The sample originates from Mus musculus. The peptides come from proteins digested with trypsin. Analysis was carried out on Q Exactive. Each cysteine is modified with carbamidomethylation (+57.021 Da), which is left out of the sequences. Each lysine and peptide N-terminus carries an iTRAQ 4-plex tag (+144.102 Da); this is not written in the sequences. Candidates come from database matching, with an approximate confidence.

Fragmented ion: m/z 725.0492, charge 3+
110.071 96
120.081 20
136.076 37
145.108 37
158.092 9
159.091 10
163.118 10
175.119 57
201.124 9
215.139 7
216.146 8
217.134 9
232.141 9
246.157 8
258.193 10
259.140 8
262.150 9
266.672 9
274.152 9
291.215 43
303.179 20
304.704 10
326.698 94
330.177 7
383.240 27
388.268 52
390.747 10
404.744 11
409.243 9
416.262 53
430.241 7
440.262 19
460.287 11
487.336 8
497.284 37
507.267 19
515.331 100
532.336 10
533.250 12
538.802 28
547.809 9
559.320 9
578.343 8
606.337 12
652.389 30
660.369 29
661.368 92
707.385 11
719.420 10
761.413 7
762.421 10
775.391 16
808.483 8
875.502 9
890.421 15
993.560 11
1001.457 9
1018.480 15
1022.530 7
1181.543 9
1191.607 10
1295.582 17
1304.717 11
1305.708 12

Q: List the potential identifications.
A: SAIVHLINYQDDAELATR
Assignment confidence: confident, 99%
Lower-ranked matches: none in contention

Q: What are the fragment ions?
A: 175.12 -> y1, 460.29 -> y4, 660.37 -> y6, 775.39 -> y7, 890.42 -> y8, 1018.48 -> y9, 1181.54 -> y10, 1295.58 -> y11, 232.14 -> b1, 303.18 -> b2, 416.26 -> b3, 515.33 -> b4, 652.39 -> b5, 326.70 -> b5^2, 383.24 -> b6^2, 158.09 -> y1-NH3, 259.14 -> y2-NH3, 330.18 -> y3-NH3, 1001.46 -> y9-NH3, 388.27 -> a3, 487.34 -> a4, 110.07 -> imm H, 136.08 -> imm Y, 145.11 -> tag ion